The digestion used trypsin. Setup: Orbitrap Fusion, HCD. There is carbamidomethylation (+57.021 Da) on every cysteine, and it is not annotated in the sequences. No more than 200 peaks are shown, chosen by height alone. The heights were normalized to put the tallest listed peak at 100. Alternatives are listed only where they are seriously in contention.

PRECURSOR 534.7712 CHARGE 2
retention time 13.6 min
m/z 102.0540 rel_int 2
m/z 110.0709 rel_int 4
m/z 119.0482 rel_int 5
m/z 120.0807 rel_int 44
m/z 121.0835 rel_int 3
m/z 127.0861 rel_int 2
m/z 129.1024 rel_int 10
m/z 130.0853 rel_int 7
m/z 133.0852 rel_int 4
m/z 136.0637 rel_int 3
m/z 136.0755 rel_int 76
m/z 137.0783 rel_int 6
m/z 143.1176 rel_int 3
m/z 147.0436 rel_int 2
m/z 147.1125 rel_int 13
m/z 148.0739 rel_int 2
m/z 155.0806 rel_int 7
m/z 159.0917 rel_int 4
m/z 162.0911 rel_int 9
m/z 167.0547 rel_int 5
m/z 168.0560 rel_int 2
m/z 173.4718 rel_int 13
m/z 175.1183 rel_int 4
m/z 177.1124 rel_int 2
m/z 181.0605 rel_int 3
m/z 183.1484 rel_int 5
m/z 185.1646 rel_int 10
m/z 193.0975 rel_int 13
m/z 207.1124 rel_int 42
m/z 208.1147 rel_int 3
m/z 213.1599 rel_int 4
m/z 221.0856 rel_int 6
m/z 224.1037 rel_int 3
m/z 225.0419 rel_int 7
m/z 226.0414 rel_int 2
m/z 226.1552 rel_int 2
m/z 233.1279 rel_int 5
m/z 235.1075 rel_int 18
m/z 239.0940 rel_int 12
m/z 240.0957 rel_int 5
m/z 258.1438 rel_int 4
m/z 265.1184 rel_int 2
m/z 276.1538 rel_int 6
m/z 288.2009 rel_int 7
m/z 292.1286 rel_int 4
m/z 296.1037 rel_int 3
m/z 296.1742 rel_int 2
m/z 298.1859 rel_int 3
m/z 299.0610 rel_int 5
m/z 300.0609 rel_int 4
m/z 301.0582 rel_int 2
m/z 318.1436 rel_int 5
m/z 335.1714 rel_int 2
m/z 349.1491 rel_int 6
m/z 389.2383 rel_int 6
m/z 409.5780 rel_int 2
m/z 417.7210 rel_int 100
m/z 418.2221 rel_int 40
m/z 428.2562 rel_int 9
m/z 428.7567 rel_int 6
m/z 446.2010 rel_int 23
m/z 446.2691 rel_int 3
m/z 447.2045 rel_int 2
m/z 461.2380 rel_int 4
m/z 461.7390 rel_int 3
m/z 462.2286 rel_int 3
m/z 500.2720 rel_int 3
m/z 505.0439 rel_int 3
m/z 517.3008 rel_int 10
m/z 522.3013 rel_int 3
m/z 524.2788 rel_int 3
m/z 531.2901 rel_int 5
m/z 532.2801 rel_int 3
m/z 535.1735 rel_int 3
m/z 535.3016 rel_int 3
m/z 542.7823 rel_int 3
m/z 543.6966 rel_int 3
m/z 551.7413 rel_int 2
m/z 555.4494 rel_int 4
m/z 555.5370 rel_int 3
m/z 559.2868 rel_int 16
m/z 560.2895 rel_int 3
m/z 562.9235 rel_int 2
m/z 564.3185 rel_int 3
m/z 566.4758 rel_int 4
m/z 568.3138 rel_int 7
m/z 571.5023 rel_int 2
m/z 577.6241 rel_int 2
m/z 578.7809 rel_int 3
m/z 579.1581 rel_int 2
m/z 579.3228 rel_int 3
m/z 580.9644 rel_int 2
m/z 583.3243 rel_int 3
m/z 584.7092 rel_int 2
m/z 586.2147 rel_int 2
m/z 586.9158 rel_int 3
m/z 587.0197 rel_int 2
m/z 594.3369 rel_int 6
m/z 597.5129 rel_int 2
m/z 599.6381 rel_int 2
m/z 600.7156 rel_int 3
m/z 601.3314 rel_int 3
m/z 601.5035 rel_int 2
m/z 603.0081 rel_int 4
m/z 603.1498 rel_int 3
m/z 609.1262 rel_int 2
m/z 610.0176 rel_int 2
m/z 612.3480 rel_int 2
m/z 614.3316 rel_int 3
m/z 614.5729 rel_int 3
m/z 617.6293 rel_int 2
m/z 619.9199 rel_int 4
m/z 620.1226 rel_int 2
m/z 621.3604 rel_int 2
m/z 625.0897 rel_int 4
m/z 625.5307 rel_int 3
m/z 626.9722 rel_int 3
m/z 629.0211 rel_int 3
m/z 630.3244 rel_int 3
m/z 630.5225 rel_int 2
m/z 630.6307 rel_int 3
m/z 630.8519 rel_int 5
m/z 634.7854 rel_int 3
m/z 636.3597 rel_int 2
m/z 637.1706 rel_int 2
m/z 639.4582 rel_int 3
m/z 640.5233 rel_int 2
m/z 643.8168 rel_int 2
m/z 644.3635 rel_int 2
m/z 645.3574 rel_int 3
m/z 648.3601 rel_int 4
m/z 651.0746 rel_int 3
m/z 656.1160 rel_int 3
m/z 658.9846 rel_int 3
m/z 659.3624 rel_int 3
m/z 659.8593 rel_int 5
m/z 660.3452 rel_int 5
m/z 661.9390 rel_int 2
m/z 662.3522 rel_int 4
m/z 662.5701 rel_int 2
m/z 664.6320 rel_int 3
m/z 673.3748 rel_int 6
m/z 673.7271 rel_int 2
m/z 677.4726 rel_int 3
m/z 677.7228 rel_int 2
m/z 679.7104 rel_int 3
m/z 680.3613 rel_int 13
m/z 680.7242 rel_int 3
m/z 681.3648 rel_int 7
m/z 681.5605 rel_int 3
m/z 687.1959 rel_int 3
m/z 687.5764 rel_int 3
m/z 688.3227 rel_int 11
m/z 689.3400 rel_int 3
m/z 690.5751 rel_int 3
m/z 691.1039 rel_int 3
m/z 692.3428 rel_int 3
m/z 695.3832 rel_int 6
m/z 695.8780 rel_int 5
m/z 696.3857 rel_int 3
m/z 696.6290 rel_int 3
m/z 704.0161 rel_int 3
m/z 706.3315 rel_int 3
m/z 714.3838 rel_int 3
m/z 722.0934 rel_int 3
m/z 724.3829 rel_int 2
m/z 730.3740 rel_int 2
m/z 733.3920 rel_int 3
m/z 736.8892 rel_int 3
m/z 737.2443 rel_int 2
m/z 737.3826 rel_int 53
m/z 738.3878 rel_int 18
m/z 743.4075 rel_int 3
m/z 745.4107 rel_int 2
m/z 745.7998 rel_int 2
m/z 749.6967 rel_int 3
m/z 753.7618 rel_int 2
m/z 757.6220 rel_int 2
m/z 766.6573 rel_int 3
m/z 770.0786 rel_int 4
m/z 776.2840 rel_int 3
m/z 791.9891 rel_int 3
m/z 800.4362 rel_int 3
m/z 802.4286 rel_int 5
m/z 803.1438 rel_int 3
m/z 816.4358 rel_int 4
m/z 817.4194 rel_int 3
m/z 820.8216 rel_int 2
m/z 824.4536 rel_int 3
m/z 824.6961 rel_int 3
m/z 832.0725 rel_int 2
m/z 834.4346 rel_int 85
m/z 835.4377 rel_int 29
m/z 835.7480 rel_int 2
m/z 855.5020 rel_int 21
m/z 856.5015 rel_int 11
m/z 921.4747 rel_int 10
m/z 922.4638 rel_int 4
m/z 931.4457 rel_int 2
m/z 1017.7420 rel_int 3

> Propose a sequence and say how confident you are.
FSPGYQIEK
Probability: 0.99
Other candidates: none in contention

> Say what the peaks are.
{"102.0540": "Imm-E", "120.0807": "Imm-F", "121.0835": "Imm-F iso1", "127.0861": "internal PG-28", "129.1024": "y1-18", "130.0853": "y1-17", "136.0755": "Imm-Y", "137.0783": "Imm-Y iso1", "147.1125": "y1", "155.0806": "internal PG", "207.1124": "a2", "208.1147": "a2 iso1", "235.1075": "b2", "258.1438": "y2-18", "276.1538": "y2", "292.1286": "internal YQ", "318.1436": "internal PGY", "349.1491": "internal GYQ", "389.2383": "y3", "417.7210": "y7^2", "418.2221": "y7^2 iso1", "446.2010": "internal PGYQ", "447.2045": "internal PGYQ iso1", "461.2380": "y8^2", "461.7390": "y8^2 iso1", "500.2720": "y4-17", "517.3008": "y4", "559.2868": "internal PGYQI", "560.2895": "internal PGYQI iso1", "662.3522": "y5-18", "680.3613": "y5", "681.3648": "y5 iso1", "737.3826": "y6", "738.3878": "y6 iso1", "834.4346": "y7", "835.4377": "y7 iso1", "921.4747": "y8"}